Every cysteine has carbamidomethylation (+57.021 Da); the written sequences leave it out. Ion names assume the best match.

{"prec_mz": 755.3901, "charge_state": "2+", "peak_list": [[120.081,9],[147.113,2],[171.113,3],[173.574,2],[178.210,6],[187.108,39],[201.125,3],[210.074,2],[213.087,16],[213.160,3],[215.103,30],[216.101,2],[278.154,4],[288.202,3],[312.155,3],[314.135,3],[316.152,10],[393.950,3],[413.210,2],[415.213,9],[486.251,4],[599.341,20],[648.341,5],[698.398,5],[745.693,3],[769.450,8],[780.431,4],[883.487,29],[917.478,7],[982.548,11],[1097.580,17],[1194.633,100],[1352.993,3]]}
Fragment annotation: y11 1194.633, a2 187.108, b2 215.103, y8 883.487, y5 599.341, y10 1097.580, internal-PD 213.087, y9 982.548, b3 316.152, y3 415.213, y7 769.450, y6 698.398, y12 2+ 648.341, y4 486.251, y2 278.154, internal-TPD 314.135, internal-PDV 312.155, internal-VL 213.160, internal-AV 171.113, internal-VT 201.125, b4 413.210, y1 147.113
Peptide: DVTPDVNAVLAHMK
Estimated confidence: confident, 99%
Modified residues: none
Formula: C65H108N18O21S
Error: -0.0 ppm
Explained intensity: 88%
Measured neutral mass: 1508.766 Da
Residues whose order the peaks leave open: D1-V2

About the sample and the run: The study's record names Spodoptera frugiperda and Trichoplusia ni. enzyme=trypsin. Fragments with a clear isotope pattern were recalculated as singly charged ions.